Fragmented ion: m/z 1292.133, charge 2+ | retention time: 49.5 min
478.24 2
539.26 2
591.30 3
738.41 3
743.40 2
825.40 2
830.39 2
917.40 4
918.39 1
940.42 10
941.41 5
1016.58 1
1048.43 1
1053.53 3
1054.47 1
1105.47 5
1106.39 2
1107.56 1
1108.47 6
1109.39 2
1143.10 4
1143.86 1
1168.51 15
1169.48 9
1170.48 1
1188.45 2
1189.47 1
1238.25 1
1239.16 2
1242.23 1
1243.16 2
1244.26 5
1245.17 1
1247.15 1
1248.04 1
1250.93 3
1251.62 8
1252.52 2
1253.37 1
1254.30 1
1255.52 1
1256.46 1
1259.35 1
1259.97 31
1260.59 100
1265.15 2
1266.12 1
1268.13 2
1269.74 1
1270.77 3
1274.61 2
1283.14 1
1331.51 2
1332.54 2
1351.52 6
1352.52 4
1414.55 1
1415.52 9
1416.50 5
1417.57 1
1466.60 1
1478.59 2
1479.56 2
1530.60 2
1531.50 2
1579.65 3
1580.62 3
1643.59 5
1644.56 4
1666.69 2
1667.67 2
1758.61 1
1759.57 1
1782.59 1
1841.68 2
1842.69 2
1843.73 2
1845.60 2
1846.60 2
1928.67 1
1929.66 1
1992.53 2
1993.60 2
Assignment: [TMT6plex]-TFIFSDLDYM[Oxidation]GMSSGFYK[TMT6plex] (0.99)
Mods: a TMT 6/10/11-plex tag on the N-terminus, oxidation on M10 and a TMT 6/10/11-plex tag on K18; Share of listed intensity explained: 30%; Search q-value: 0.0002; Source protein: Tryptophan--tRNA ligase, cytoplasmic (WARS1, P23381); Location: 232-249; Taxon: Homo sapiens; Precursor neutral mass: 2582.251 Da; Residues the ladder does not order: T1-F2, S5-D6, G11-M12, G15-K18
Explained peaks:
* 478.24 = b2
* 591.30 = b3
* 738.41 = b4
* 743.40 = y4
* 830.39 = y5
* 917.40 = y6
* 918.39 = y6 isotope
* 940.42 = b6
* 941.41 = b6 isotope
* 1053.53 = b7
* 1054.47 = b7 isotope
* 1105.47 = y8
* 1106.39 = y8 isotope
* 1168.51 = b8
* 1169.48 = b8 isotope
* 1331.51 = b9
* 1415.52 = y10
* 1416.50 = y10 isotope
* 1478.59 = b10
* 1479.56 = b10 isotope
* 1530.60 = y11
* 1531.50 = y11 isotope
* 1643.59 = y12
* 1644.56 = y12 isotope
* 1845.60 = y14
* 1846.60 = y14 isotope

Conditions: The specimen is from Homo sapiens. Experimental condition: material: cultured cells (cell lysate); medium: RPMI with 10% FBS. Cleavage enzyme: trypsin. Peptides were fragmented with CID and the spectra were recorded on Orbitrap Fusion Lumos. The fragment scans are low resolution (about ±0.5 m/z).